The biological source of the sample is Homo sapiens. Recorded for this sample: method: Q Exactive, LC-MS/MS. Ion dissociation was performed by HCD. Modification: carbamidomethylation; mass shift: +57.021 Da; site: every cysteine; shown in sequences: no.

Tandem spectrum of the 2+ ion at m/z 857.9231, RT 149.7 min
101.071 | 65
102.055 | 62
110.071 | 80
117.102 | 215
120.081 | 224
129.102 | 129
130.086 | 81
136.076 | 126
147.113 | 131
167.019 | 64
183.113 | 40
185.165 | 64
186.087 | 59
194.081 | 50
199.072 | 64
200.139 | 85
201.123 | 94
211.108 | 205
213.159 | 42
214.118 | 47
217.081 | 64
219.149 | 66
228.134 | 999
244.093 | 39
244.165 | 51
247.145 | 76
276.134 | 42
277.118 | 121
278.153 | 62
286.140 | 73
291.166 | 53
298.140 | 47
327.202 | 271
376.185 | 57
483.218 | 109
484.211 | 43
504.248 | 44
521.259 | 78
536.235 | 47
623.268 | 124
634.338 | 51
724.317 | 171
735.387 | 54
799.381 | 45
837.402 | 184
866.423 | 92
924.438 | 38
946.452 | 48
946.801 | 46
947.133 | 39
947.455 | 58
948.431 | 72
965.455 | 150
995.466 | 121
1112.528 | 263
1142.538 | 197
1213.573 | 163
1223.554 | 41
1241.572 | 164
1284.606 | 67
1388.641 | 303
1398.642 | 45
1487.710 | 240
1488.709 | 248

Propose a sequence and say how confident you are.
VQVFEFQLTSEEMK, confident, 99%

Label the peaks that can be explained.
b2 at 228.134; y11 at 1388.641; b3 at 327.202; y9 at 1112.528; y12 isotope at 1488.709; y12 at 1487.710; imm(F) at 120.081; b2-NH3 at 211.108; y7 at 837.402; y6 at 724.317; y10 at 1241.572; y8 at 965.455; y1 at 147.113; y1-H2O at 129.102; y5 at 623.268; internal FE at 277.118; a2 at 200.139; y1-NH3 at 130.086; internal VF at 247.145; y8-NH3 at 948.431; internal VF-CO at 219.149; imm(Q) at 101.071; internal SE-H2O at 199.072; internal SE at 217.081; y2 at 278.153; imm(E) at 102.055; y8-H2O at 947.455; internal VFE at 376.185; y4 at 536.235; y13-H2O++ at 799.381; internal QVFE at 504.248; internal FQ at 276.134; y10-H2O at 1223.554

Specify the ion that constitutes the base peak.
Peak m/z 228.134 -> b2: the first 2 residues (VQ), charge 1+.